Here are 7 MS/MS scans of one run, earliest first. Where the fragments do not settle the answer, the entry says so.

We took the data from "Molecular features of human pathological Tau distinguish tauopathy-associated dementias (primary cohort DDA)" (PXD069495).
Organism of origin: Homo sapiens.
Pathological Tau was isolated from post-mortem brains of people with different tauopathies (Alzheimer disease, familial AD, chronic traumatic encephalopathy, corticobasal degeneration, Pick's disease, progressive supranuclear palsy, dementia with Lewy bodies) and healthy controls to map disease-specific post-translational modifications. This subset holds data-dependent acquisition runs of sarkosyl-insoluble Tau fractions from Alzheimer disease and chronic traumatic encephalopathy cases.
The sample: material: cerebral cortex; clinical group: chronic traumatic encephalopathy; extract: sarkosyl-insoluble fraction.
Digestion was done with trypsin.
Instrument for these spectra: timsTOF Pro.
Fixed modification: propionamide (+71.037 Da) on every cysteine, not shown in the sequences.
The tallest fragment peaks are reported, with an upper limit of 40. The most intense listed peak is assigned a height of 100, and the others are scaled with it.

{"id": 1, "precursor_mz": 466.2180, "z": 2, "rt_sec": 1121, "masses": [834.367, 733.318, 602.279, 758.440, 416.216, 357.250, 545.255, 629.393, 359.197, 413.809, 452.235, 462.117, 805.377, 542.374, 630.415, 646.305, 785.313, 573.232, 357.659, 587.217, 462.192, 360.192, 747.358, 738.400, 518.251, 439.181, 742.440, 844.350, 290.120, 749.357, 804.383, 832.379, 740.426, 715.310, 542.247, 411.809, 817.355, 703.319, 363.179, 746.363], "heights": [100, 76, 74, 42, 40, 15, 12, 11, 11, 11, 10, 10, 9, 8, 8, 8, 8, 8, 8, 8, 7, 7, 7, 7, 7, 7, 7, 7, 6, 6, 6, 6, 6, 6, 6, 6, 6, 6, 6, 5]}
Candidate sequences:
1) PTMGEGPDK (prob. 0.99)
Explained intensity: 55%
Bonds covered: 7 of 8
Source protein: Syntaxin-binding protein 1 (STXBP1, P61764)
Residues: 217-225
Taxon: Homo sapiens
Precursor neutral mass: 930.421 Da
Order not fixed by the main ion series: P7-D8
Ions assigned:
834.367	y8
733.318	y7
602.279	y6
416.216	y4
545.255	y5
359.197	y3
785.313	b8
573.232	b6
715.310	y7-H2O

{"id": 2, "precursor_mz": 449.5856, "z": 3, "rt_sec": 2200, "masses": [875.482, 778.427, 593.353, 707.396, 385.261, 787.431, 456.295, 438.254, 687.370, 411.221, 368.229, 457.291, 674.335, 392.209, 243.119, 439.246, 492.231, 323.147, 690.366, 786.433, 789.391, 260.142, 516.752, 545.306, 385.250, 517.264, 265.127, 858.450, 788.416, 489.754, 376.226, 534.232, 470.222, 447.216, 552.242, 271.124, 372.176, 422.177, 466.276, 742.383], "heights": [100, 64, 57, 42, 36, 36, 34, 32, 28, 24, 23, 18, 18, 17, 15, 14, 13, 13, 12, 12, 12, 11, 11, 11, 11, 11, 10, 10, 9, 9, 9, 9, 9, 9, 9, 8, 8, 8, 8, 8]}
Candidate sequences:
1) LALCPANHAPLR (prob. 0.99)
Explained intensity: 54%
Bonds covered: 6 of 11
Source protein: Catenin beta-1 (CTNNB1, P35222)
Residues: 517-528
Taxon: Homo sapiens
Precursor neutral mass: 1345.735 Da
Order not fixed by the main ion series: L1-C4, P10-R12
Ions assigned:
875.482	y8
778.427	y7
593.353	y5
707.396	y6
385.261	y3
456.295	y4
438.254	y8++
368.229	y3-NH3
323.147	int ANH
690.366	y6-NH3
516.752	y9-NH3++
858.450	y8-NH3

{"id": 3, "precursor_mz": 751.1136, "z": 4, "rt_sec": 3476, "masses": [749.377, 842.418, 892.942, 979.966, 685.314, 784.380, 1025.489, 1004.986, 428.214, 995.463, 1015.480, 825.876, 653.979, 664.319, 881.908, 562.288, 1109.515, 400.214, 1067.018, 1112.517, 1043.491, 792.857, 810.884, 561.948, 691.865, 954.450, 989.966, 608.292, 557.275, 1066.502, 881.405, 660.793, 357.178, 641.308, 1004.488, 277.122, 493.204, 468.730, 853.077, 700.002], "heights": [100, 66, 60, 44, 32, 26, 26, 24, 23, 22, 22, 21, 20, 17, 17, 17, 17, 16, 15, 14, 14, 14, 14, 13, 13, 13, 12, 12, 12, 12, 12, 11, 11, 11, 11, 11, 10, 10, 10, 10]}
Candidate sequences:
1) AAEGVQEVSTACTWN(deam)GRPCSLSVHIDK (prob. 0.85)
2) none of these (prob. 0.15)
Explained intensity: 60%
Bonds covered: 9 of 26
Source protein: Alpha-1-syntrophin (SNTA1, Q13424)
Residues: 403-429
Taxon: Homo sapiens
Precursor neutral mass: 3000.425 Da
Order not fixed by the main ion series: A1-V5, Q6-E7, S9-T10, G16-K27
Ions assigned:
749.377	y13++
842.418	y14++
892.942	y15++
979.966	y16++
685.314	b7
784.380	b8
1025.489	b11-H2O
428.214	b5
1015.480	y17++
562.288	y14+++ isotope
1109.515	y19++
1043.491	b11
561.948	y14+++
691.865	y12++
954.450	b10-H2O
357.178	int VQE

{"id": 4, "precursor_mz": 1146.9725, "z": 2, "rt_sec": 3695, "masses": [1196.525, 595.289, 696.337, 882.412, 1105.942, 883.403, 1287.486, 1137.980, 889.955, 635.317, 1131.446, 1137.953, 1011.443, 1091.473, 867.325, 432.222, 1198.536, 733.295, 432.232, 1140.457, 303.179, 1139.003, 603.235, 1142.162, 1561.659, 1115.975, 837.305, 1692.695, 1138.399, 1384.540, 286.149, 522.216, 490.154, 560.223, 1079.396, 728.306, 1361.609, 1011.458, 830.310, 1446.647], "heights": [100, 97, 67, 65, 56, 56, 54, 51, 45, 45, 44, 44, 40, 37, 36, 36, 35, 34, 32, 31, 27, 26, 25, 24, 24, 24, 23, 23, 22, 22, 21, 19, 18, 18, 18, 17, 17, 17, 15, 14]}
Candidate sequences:
1) (fo)-TMNDLEDSYGQEWTYEQR (prob. 0.65)
2) T(fo)MNDLEDSYGQEWTYEQR (prob. 0.10)
3) none of these (prob. 0.25)
The site of the modification is ambiguous.
Precursor neutral mass: 2291.930 Da
Ions assigned (best match):
1196.525	y9
595.289	y4
696.337	y5
882.412	y6
1137.953	p-H2O++
432.222	y3
303.179	y2
603.235	b5
1561.659	y12
286.149	y2-NH3
490.154	b4
1079.396	b9-H2O
1011.458	y7
1446.647	y11

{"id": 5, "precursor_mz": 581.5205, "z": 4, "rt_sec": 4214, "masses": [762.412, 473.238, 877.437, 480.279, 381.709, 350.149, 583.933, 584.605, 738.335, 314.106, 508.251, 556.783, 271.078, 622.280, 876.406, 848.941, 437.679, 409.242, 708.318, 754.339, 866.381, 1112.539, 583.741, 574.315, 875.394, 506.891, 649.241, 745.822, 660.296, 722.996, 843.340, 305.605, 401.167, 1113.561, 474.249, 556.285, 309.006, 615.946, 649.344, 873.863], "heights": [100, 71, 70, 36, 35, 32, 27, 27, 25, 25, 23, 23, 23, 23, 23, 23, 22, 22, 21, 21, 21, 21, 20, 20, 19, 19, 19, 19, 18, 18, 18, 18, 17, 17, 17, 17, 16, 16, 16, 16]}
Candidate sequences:
1) IGSTTNPFLDIPHDPNAAVYK with an iron(III) ion in place of three protons (+52.911 Da); the site is not settled (prob. 0.40)
2) none of these (prob. 0.60)
Precursor neutral mass: 2322.053 Da
Ions assigned:
762.412	y7
877.437	y8
480.279	y4
381.709	y7++
583.933	y15+++
556.783	y10++ isotope
409.242	y3
866.381	y15-H2O++
875.394	y15++
556.285	y10++

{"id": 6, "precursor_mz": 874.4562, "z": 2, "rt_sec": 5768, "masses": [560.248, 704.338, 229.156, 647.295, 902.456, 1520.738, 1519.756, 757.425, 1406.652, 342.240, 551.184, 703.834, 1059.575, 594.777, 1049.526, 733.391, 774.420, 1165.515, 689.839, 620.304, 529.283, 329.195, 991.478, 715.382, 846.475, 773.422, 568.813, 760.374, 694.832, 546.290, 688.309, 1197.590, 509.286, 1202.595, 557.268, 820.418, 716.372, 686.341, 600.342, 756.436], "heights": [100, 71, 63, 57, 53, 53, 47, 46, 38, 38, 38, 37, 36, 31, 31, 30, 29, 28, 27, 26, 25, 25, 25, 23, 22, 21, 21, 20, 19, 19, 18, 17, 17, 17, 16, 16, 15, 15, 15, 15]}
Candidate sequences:
1) AEDASKFELCQLLPL (prob. 0.80)
2) none of these (prob. 0.20)
Precursor neutral mass: 1746.898 Da
Ions assigned:
229.156	y2
647.295	b11++
1519.756	b13
757.425	y6
1406.652	b12
342.240	y3
703.834	b12++
774.420	y13++
1165.515	b10
529.283	int LCQL
991.478	b9
760.374	b13++
694.832	b12-H2O++

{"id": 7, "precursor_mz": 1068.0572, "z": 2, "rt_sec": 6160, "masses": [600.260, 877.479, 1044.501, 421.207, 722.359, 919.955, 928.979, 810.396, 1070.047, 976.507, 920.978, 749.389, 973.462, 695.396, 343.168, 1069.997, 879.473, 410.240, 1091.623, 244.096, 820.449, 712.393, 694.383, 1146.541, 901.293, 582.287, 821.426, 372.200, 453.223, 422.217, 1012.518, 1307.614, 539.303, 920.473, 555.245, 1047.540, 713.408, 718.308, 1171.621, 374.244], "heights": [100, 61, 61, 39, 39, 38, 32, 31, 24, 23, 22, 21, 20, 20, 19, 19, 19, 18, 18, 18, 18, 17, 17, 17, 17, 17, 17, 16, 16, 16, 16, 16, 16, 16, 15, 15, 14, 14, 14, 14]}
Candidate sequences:
1) DAGVQEPIYATIGAGVVNTIF (prob. 0.90)
Explained intensity: 34%
Bonds covered: 7 of 20
Source protein: Solute carrier family 2, facilitated glucose transporter member 3 (SLC2A3, P11169)
Residues: 298-318
Taxon: Homo sapiens
Precursor neutral mass: 2134.100 Da
Order not fixed by the main ion series: D1-G3, V4-E6, P7-I8, T11-I12, A14-F21
Ions assigned:
600.260	b6
877.479	y9
1044.501	b10
810.396	b8
973.462	b9
1091.623	y11
244.096	b3
820.449	y8